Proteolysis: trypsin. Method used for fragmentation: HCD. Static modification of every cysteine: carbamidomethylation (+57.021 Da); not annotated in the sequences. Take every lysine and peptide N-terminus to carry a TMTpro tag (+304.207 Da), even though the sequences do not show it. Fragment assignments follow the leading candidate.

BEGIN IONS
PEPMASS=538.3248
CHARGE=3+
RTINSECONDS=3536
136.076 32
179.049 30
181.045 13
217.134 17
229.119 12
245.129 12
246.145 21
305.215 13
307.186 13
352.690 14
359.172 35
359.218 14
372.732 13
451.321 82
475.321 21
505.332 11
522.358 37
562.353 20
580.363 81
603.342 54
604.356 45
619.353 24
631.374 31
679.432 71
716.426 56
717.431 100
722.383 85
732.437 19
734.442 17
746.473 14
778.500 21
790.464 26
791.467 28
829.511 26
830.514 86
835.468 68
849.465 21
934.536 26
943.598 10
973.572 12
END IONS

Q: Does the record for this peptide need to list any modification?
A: Modifications to report: none.

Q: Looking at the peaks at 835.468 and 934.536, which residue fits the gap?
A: For a gap of 99.068, the match is valine (V), with residue mass 99.068.

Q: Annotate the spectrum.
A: {"b4": 722.383, "y1": 451.321, "y2": 580.363, "y3": 679.432, "b5": 835.468, "b6": 934.536, "y4": 778.500, "b2": 475.321, "b3": 562.353, "tag ion": 305.215}

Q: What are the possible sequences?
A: GISCIVVEK - near certain

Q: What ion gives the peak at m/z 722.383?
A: Identity of m/z 722.383: b4 - the first 4 residues (GISC), charge 1+.